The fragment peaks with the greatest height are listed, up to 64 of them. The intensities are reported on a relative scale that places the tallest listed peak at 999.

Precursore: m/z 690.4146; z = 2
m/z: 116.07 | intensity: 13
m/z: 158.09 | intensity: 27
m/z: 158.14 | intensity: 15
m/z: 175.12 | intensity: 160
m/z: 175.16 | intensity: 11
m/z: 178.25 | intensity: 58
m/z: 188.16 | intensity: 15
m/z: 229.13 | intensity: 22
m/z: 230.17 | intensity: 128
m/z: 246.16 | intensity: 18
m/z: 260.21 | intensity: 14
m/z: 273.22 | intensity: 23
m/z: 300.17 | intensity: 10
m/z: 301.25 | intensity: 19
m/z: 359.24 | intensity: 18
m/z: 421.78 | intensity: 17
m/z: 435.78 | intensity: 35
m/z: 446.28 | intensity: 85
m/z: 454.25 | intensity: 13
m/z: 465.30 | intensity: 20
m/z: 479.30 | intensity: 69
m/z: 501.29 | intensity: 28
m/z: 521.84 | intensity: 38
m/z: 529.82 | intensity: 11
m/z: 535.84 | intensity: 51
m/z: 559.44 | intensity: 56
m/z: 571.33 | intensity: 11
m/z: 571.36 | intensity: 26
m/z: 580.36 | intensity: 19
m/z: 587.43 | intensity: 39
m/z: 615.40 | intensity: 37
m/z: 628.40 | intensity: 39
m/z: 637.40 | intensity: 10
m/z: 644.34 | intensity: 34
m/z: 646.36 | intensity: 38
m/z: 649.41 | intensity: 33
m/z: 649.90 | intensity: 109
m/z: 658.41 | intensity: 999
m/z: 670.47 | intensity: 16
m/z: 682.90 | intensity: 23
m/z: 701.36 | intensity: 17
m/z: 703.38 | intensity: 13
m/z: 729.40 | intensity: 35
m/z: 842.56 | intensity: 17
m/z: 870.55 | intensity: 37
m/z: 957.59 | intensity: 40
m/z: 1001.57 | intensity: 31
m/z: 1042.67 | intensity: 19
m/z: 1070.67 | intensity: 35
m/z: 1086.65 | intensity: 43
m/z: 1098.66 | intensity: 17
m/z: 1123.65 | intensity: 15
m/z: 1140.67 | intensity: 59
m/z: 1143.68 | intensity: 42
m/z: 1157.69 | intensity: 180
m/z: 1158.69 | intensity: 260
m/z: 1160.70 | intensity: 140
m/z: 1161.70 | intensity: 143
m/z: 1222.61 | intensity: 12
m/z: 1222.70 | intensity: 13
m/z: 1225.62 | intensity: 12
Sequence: (+229.16)-K(+229.16)M(+15.99)AESLAR (fairly confident, 90%)
Molecular formula: C53[13C]8H108N14[15N]2O17S
Monoisotopic mass: 1378.8008 Da
Share of listed intensity explained: 49%
Bond coverage: 6 of 7
From protein: Beta-lactamase domain protein (Dhaf_1187, B8G130)
Position in protein: 265-272
Observed mass: 1378.815 Da
Stretches of unproven order: A3-E4
Ions assigned: 658.41 [precursor-CH4SO^2] | 175.12 [y_1] | 230.17 [cleaved tag] | 446.28 [y_4] | 559.44 [a_1] | 957.59 [b_5-CH4SO] | 587.43 [b_1] | 646.36 [y_6] | 870.55 [b_4-CH4SO] | 1070.67 [b_6-CH4SO] | 729.40 [y_7-CH4SO] | 158.09 [y_1-NH3] | 229.13 [y_2-NH3] | 246.16 [y_2] | 359.24 [y_3] | 670.47 [b_2-CH4SO]

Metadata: The sample was obtained from Desulfitobacterium hafniense DCB-2. Sample details: strain: DCB-2; material: cells; extract: OFF-Gel peptide fraction; fraction: 12. The peptides result from digestion with trypsin. Instrument: Orbitrap Fusion Lumos, HCD.